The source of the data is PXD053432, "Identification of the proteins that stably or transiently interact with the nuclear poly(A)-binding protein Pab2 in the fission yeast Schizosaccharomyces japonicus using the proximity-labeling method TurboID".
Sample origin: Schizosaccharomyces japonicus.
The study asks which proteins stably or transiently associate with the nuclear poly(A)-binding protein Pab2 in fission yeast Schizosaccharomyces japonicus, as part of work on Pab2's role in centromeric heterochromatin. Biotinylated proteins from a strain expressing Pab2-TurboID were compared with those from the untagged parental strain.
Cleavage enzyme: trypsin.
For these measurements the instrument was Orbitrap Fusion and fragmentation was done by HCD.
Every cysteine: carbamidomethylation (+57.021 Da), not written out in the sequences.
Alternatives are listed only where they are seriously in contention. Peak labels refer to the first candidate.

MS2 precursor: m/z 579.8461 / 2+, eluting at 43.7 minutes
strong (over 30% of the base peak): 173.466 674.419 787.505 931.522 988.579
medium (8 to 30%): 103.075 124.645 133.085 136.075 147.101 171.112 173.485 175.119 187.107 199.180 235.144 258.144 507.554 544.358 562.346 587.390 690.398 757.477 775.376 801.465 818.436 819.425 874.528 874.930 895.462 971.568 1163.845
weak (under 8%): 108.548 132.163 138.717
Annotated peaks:
171.11 b2
175.12 y1
587.39 y5
674.42 y6
787.51 y7
874.53 y8
988.58 y9
Proposed peptide: VANSLSSVLLR - confident, 99%
PTMs: none
Chemical formula: C50H91N15O16
Error: +0.7 ppm
Share of listed intensity explained: 33%
Bonds covered: 6 of 10
From protein: Eukaryotic translation initiation factor 3 subunit A (tif301, B6K0R9)
Protein positions: 518-528
Species: Schizosaccharomyces japonicus
Precursor neutral mass: 1157.678 Da